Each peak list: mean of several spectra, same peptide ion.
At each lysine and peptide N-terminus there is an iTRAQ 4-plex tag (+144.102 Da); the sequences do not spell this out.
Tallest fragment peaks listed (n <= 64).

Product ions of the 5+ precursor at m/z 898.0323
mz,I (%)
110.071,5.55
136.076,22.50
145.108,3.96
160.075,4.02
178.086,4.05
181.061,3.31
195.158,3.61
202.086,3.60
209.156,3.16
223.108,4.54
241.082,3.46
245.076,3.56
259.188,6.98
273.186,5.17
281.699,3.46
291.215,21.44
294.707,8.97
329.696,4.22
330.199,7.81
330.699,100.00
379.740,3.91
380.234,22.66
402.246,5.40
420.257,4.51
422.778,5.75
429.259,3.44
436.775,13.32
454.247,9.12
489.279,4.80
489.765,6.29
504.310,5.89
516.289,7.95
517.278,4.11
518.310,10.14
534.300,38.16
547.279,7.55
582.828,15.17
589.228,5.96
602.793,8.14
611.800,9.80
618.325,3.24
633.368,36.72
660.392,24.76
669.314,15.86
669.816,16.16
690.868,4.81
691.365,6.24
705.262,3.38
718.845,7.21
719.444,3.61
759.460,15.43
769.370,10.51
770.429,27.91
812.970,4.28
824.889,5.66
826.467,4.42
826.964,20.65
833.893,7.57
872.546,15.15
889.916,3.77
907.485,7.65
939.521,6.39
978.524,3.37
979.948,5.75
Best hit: KQDVLYETDKPQTM[Oxidation]DEASYEETVDEDAHHVNEK
Match confidence: very strong, 99%
PTMs: oxidation on M14; Calculated mass: 4485.1253 Da; Share of listed intensity explained: 86%; Bond coverage: 24 of 32; From protein: High molecular weight rhoptry protein 3 (RhopH3, Q8I395); Location: 719-751; Protein's organism: Plasmodium falciparum
Assigned peaks:
110.071  imm(H)
136.076  imm(Y)
145.108  cleaved tag
209.156  b1^2
245.076  DE internal
273.186  b2^2
291.215  y1
330.699  b3^2
380.234  b4^2
402.246  y2-H2O
420.257  y2
436.775  b5^2
454.247  y6^2
489.279  TDK internal
489.765  y7^2
516.289  y3-H2O
517.278  y3-NH3
518.310  b6^2
534.300  y3
547.279  y8^2
582.828  b7^2
589.228  PQTM[Oxidation]D internal
602.793  y9-H2O^2
611.800  y9^2
618.325  ETDK internal
633.368  y4
660.392  b3
669.314  y10^2
669.816  y10^2 M+1
690.868  b9^2
691.365  b9^2 M+1
718.845  y11^2
759.460  b4
769.370  y12^2
770.429  y5
824.889  y13-H2O^2
826.964  b10^2
833.893  y13^2
872.546  b5
907.485  y6
939.521  b12^2
978.524  y7
979.948  y15^2

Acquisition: Species of origin: Plasmodium falciparum. Fragmentation by HCD.